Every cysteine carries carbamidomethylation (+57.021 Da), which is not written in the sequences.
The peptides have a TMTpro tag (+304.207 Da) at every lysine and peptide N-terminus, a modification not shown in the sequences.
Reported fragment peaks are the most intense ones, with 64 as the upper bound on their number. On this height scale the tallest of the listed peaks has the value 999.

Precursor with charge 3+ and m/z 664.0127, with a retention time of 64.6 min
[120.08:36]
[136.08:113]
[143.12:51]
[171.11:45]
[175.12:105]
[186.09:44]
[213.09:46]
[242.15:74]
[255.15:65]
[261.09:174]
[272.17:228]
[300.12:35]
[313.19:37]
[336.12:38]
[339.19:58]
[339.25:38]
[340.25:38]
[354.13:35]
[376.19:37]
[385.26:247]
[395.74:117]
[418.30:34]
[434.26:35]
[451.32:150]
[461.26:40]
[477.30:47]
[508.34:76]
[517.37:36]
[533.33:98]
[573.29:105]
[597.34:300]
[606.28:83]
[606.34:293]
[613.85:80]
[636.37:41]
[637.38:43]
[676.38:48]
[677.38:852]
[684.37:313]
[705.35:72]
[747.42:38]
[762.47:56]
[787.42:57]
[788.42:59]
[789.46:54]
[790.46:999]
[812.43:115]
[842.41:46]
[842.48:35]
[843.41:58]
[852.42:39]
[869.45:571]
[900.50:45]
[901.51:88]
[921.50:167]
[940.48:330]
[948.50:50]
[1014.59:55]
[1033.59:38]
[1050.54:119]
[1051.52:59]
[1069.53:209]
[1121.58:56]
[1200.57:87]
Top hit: TAEALMEAGQSPDLPR
How sure: 99%
Calculated mass: 1989.0162 Da
Mass error: +0.0 ppm
Explained intensity: 71%
Backbone bonds with an ion: 13 of 15
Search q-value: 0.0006
From protein: ADP-ribosylhydrolase ARH1 (Adprh, P54923)
Location: 68-83
Peptide ends: one end was not made by the enzyme
Residues the ladder does not order: T1-A2, P12-D13
Peaks accounted for:
y1 +R: 175.12
y2 +P: 272.17
y3 +L: 385.26
y5 +PD: 597.34
y6 +S: 684.37
y7 +Q: 812.43
y8 +G: 869.45
y9 +A: 940.48
y10 +E: 1069.53
y11 +M: 1200.57
b2 +TA: 477.30
b3 +E: 606.34
b4 +A: 677.38
b5 +L: 790.46
b6 +M: 921.50
b7 +E: 1050.54
b8 +A: 1121.58
y2-NH3: 255.15
y8-NH3: 852.42
y10-H2O: 1051.52
a5: 762.47
internal GQ: 186.09
internal PD: 213.09
internal ME: 261.09
internal SPD: 300.12

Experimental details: Sample: Mus musculus. Experimental condition: extract: streptavidin-enriched biotinylated proteins; fraction: fraction 3. Digested with trypsin. The data were collected using HCD fragmentation.